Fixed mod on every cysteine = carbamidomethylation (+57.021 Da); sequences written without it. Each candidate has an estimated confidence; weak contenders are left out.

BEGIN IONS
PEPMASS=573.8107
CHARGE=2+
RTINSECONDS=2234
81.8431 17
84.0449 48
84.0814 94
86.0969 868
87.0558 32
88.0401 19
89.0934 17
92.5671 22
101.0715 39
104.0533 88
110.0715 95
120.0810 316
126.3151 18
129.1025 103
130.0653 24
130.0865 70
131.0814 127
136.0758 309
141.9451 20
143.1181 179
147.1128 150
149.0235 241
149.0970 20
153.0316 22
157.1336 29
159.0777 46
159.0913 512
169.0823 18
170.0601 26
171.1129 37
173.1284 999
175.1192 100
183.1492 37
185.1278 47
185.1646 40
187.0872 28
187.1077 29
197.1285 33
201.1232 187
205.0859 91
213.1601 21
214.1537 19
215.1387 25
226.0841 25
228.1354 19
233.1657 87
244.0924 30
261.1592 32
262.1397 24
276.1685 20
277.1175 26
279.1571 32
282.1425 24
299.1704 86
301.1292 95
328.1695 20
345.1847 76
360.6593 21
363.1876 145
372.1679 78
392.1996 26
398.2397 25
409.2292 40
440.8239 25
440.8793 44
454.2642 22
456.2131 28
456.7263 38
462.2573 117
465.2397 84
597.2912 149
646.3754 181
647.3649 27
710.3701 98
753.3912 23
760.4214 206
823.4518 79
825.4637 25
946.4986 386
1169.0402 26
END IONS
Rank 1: SIWNALVTDK
Probability correct: 0.99
Lower-ranked matches: none in contention
Modifications: none | Chemical formula: C52H83N13O16 | Theoretical neutral mass: 1145.6081 Da | Taxon: Homo sapiens | Observed mass: 1145.607 Da | Stretches of unproven order: S1-I2, A5-L6
Explained peaks: 147.1128: y1, 262.1397: y2, 363.1876: y3, 462.2573: y4, 646.3754: y6, 760.4214: y7, 946.4986: y8, 201.1232: b2, 129.1025: y1-H2O, 130.0865: y1-NH3, 465.2397: y8-NH3²⁺, 173.1284: a2, 157.1336: int AL-CO, 185.1278: int AL, 185.1646: int LV-CO, 213.1601: int LV, 299.1704: int NAL, 301.1292: int WN, 372.1679: int WNA, 398.2397: int NALV, 84.0814: imm. K-NH3, 86.0969: imm. L/I, 87.0558: imm. N, 88.0401: imm. D, 159.0913: imm. W

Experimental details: This one is from Homo sapiens. Recorded for this sample: run type: fraction series; strain: Hep3B; material: cells; health: hepatocellular carcinoma; method: Q Exactive, data-dependent LC-MS/MS; fraction: fraction 13. Fragmentation method: HCD.